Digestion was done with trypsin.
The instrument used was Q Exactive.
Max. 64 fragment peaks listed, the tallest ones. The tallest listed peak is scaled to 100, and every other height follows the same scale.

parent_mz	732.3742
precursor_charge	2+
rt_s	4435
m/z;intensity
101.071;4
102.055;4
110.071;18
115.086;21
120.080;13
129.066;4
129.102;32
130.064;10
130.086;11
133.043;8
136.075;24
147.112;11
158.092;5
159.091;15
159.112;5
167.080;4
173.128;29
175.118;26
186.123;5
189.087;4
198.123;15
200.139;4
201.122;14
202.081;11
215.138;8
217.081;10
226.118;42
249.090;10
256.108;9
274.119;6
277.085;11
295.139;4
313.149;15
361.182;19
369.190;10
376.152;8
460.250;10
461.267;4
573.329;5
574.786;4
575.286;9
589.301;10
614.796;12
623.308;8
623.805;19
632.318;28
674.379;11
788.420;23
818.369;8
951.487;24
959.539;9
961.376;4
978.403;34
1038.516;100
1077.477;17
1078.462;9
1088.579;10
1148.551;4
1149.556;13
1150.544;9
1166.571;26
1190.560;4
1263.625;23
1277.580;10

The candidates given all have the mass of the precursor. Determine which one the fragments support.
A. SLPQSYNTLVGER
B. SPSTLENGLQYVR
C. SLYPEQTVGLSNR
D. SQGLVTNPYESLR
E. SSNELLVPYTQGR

Pick A, SLPQSYNTLVGER. Matching the b and y ions to the spectrum gives 12 for A, 2 for B, 5 for C, 1 for D and 2 for E.

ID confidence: 99%
Labelled peaks: 175.12 = y1, 361.18 = y3, 460.25 = y4, 573.33 = y5, 674.38 = y6, 788.42 = y7, 951.49 = y8, 1038.52 = y9, 1166.57 = y10, 1263.63 = y11, 632.32 = y11^2+, 201.12 = b2, 158.09 = y1-NH3, 1148.55 = y10-H2O, 1149.56 = y10-NH3, 574.79 = y10-H2O^2+, 623.31 = y11-H2O^2+, 623.81 = y11-NH3^2+, 173.13 = a2, 198.12 = internal PQ-CO, 215.14 = internal TL, 226.12 = internal PQ, 295.14 = internal PQS-H2O, 313.15 = internal PQS, 101.07 = Q immonium, 102.06 = E immonium, 136.08 = Y immonium